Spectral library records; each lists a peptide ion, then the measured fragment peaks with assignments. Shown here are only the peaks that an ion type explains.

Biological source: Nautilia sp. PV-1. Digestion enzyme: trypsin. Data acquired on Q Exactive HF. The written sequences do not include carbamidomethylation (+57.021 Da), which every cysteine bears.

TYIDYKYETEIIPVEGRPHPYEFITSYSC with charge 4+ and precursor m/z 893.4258
[
133.043 14.73 C(cam) immonium
136.075 39.77 Y immonium
179.048 100.00 y1+
237.123 91.16 a2+
248.070 8.40 y2-H2O+
251.102 6.71 internal SY
265.118 42.63 b2+
266.080 97.12 y2+
292.165 5.39 internal YK
429.142 11.90 y3+
493.229 8.80 b4+
653.794 10.65 b10++
656.291 5.73 b5+
710.337 7.12 b11++
784.384 5.48 b6+
898.773 8.73 b22+++
947.795 16.13 b23+++
1019.966 28.17 y17++
1076.500 10.57 b8+
1153.070 7.71 b19++
1288.572 5.76 b10-H2O+
1306.582 24.79 b10+
1419.665 17.47 b11+
1532.747 8.53 b12+
]
Certainty: near certain, 99%

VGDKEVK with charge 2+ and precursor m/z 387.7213
[
129.103 85.94 a2+
130.087 19.14 y1-NH3+
147.113 33.52 y1+
157.098 10.91 b2+
228.171 2.98 y2-H2O+
246.181 28.15 y2+
252.163 2.03 y4++
301.151 7.84 internal GDK
309.676 6.56 y5++
338.187 29.15 y6++
355.162 1.86 internal DKE-H2O
357.213 11.49 y3-H2O+
373.172 3.06 internal DKE
375.223 6.28 y3+
382.210 2.26 b4-H2O+
400.219 9.33 b4+
430.193 29.96 internal GDKE
485.310 2.46 y4-H2O+
501.267 9.79 a5+
503.319 19.06 y4+
511.252 12.90 b5-H2O+
529.262 40.31 b5+
618.348 11.08 y5+
628.327 6.98 b6+
657.357 6.73 y6-H2O+
675.367 100.00 y6+
]
Certainty: near certain, 99%

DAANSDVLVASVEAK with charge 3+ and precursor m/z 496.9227
[
129.102 100.00 y1-H2O+
147.113 19.64 y1+
159.076 22.77 a2+
171.113 19.02 internal VA
187.071 49.00 b2+
187.107 13.42 internal SV
200.139 12.79 y2-H2O+
201.123 16.14 y2-NH3+
218.149 17.19 y2+
258.108 12.52 b3+
300.154 34.91 internal VEA
347.192 15.39 y3+
446.257 14.51 y4+
533.293 19.73 y5+
574.208 13.43 b6+
604.328 96.00 y6+
673.275 13.70 b7+
703.396 62.01 y7+
]
Certainty: near certain, 99%

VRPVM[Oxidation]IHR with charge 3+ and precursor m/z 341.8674
[
110.071 48.08 H immonium
120.081 9.53 b2-NH3++
156.592 8.97 y2++
157.108 8.77 y1-H2O+
175.119 80.65 y1+
239.150 55.36 b2-NH3+
256.176 29.60 b2+
300.171 7.07 b5++
312.177 100.00 y2+
320.534 92.31 precursor-CH4SO+++
325.234 9.88 a3+
352.714 7.98 y6-CH4SO++
384.713 6.87 y6++
424.302 36.60 a4+
425.261 62.12 y3+
452.297 75.70 b4+
508.298 27.13 y4-CH4SO+
535.333 22.48 b5-CH4SO+
599.332 23.32 b5+
]
Certainty: near certain, 99%

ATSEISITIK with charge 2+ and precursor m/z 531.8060
[
102.055 3.46 E immonium
129.102 15.43 y1-H2O+
130.086 8.80 y1-NH3+
145.097 75.44 a2+
147.113 30.71 y1+
155.081 30.30 b2-H2O+
161.092 8.01 internal TS-CO
171.076 19.73 internal TS-H2O
173.092 49.12 b2+
173.128 5.72 internal IS-CO
187.144 21.25 internal IT-CO
189.087 31.03 internal TS
197.128 3.42 internal IT-H2O
199.071 9.78 internal SE-H2O
201.123 10.42 internal IS
215.139 12.01 internal IT
217.082 37.38 internal SE
242.113 29.05 b3-H2O+
260.196 22.07 y2+
284.160 14.21 internal SIT-H2O
302.171 13.79 internal SIT
312.154 6.34 internal SEI-H2O
330.165 11.73 internal SEI
361.244 46.22 y3+
389.166 7.20 b4+
415.254 8.93 internal ISIT
417.198 9.55 internal SEIS
436.758 5.50 y8-H2O++
474.327 14.14 y4+
561.360 89.75 y5+
674.444 83.79 y6+
785.474 7.07 y7-H2O+
803.486 42.72 y7+
872.509 8.94 y8-H2O+
890.518 100.00 y8+
]
Certainty: near certain, 99%